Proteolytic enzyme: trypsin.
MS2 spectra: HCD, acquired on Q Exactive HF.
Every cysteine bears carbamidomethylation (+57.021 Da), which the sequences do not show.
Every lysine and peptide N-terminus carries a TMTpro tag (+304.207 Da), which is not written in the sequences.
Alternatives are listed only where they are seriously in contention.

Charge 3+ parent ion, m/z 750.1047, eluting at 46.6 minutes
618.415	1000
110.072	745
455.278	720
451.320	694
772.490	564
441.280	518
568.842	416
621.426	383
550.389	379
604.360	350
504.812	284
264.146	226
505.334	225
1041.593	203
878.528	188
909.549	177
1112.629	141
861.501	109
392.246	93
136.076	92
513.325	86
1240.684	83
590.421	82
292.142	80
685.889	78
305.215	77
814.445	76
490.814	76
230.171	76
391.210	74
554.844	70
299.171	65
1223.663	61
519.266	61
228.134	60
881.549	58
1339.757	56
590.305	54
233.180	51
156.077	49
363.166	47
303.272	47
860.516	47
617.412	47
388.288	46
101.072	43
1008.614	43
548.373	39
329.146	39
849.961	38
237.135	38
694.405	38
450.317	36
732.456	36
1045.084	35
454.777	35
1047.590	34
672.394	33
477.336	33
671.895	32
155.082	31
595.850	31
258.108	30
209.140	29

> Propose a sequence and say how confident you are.
SLLPGHVQAYQEAVK
P(correct): 99%

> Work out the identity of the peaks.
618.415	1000 b3
110.072	745 imm H
455.278	720 b6^2
451.320	694 y1
772.490	564 b5
441.280	518 n/a
568.842	416 b8^2
621.426	383 y3
550.389	379 y2
604.360	350 b9^2
504.812	284 b7^2
264.146	226 n/a
505.334	225 b2
1041.593	203 y6
878.528	188 y5
909.549	177 b6
1112.629	141 y7
861.501	109 y5-NH3
392.246	93 b1
136.076	92 imm Y
513.325	86 n/a
1240.684	83 y8
590.421	82 a3
292.142	80 internal-PGH
685.889	78 b10^2
305.215	77 whole tag
814.445	76 b12^2
490.814	76 n/a
230.171	76 n/a
391.210	74 internal-PGHV
554.844	70 n/a
299.171	65 internal-VQA
1223.663	61 y8-NH3
519.266	61 internal-PGHVQ
228.134	60 internal-VQ
881.549	58 a6
1339.757	56 y9
590.305	54 internal-PGHVQA
233.180	51 n/a
156.077	49 n/a
363.166	47 internal-QAY
303.272	47 n/a
860.516	47 y5-H2O
617.412	47 n/a
388.288	46 n/a
101.072	43 imm Q
1008.614	43 b7
548.373	39 n/a
329.146	39 internal-QEA
849.961	38 b13^2
237.135	38 internal-HV
694.405	38 n/a
450.317	36 n/a
732.456	36 y4-H2O
1045.084	35 n/a
454.777	35 n/a
1047.590	34 n/a
672.394	33 n/a
477.336	33 a2
671.895	32 n/a
155.082	31 internal-PG
595.850	31 b9-NH3^2
258.108	30 internal-QE
209.140	29 internal-HV-CO

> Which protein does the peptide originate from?
Adenosine deaminase (ADA, P00813), residues 192 to 206.

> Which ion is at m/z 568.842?
m/z 568.842 = b8^2; the first 8 residues (SLLPGHVQ), charge 2+.

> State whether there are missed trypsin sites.
None were missed.